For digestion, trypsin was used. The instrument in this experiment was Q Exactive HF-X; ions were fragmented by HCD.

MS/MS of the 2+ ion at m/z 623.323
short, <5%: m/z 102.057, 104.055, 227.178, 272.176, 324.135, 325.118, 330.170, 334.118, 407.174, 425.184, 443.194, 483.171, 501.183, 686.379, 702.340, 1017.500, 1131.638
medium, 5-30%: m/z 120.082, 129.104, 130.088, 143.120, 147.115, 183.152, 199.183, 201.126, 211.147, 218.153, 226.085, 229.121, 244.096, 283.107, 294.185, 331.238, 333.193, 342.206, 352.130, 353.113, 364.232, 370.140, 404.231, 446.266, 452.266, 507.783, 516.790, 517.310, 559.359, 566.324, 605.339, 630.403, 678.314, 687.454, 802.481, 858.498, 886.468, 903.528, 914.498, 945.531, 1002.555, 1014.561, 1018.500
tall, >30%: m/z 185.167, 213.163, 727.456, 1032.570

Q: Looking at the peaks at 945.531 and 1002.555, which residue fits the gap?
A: The residue mass of glycine (G) is 57.021, which matches the gap of 57.024.

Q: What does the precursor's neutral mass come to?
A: 1244.631 Da, where the mass equals 2 times (m/z − 1.00728).

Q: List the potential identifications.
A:
1. ENGSMPIIATGR - 99%

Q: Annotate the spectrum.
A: 102.057: a(1), 104.055: M immonium, 226.085: b(2)-H2O, 244.096: b(2), 283.107: b(3)-H2O, 333.193: y(3), 364.232: y(7)²⁺, 370.140: b(4)-H2O, 404.231: y(4), 501.183: b(5)-H2O, 630.403: y(6), 727.456: y(7), 858.498: y(8), 945.531: y(9), 1002.555: y(10)

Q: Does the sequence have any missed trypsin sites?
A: None.